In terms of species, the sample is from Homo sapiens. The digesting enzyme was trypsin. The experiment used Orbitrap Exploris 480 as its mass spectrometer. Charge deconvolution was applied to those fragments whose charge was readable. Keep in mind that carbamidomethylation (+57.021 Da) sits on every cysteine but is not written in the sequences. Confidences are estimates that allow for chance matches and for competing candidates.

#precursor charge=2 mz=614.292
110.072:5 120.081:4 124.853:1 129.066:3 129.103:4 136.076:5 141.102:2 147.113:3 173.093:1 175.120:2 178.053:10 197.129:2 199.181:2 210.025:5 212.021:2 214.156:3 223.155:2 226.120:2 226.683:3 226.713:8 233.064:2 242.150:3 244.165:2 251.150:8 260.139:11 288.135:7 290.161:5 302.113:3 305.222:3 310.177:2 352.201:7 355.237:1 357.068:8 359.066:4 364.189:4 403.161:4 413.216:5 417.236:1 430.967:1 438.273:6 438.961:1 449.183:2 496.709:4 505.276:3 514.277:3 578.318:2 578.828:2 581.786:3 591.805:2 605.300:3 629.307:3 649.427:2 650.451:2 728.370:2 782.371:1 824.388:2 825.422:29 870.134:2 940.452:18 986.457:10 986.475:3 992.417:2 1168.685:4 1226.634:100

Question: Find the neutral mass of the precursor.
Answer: 1226.569 Da, the result of (m/z minus 1.00728) times 2.

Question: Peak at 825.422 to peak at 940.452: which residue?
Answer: Spacing 115.030 -> aspartate (D), residue mass 115.027.

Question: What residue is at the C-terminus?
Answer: R = arginine.

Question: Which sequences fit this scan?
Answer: TWDPVDQNPR
Confidence: almost certain, 99%
Next best: none

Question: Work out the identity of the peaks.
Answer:
| m/z | ion |
|---|---|
| 175.120 | y1 |
| 514.277 | y4 |
| 629.307 | y5 |
| 728.370 | y6 |
| 825.422 | y7 |
| 413.216 | y7(2+) |
| 940.452 | y8 |
| 288.135 | b2 |
| 403.161 | b3 |
| 260.139 | a2 |

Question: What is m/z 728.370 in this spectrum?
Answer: For m/z 728.370, the assignment is y6: the last 6 residues (VDQNPR), charge 1+.

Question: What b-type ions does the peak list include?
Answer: b2 and b3.

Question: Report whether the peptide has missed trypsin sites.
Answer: Zero.

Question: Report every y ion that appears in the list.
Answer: y1, y4, y5, y6, y7 and y8.